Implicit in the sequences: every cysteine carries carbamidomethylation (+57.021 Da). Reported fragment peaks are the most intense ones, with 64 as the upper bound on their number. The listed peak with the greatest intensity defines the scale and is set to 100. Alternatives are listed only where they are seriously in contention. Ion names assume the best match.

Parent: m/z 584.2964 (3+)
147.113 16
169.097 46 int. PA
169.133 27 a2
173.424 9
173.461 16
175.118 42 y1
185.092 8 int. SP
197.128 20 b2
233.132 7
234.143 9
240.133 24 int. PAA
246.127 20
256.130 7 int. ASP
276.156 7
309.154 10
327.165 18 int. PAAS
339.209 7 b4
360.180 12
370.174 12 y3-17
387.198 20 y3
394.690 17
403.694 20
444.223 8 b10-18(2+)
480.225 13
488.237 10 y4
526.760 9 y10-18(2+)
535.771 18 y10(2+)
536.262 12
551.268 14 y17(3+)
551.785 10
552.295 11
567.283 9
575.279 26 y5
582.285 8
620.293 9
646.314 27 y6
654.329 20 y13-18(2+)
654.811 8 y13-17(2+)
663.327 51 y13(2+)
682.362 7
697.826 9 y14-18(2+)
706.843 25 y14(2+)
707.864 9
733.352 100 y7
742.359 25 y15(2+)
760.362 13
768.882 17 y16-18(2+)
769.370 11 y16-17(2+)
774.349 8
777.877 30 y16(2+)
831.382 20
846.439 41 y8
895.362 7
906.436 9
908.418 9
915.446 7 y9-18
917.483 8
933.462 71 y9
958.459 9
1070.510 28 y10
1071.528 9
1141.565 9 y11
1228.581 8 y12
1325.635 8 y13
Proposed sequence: VPAASPSAHSISASTPDR
P(correct): 99%
Precursor mass error: +1.6 ppm | Intensity explained: 71% | Cleavages seen: 16 of 17 | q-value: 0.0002 | From protein: Serine/threonine-protein kinase MARK1 (Mark1, Q8VHJ5) | Position in protein: 584-601 | Organism: Mus musculus | Precursor neutral mass: 1749.867 Da

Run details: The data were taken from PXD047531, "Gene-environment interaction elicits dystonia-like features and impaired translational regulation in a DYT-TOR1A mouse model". The sample comes from Mus musculus. Sample conditions: material: cerebral cortex; treatment: naive (no nerve injury); fraction: 5. The proteins underwent trypsin digestion. Measured on Orbitrap Fusion (HCD).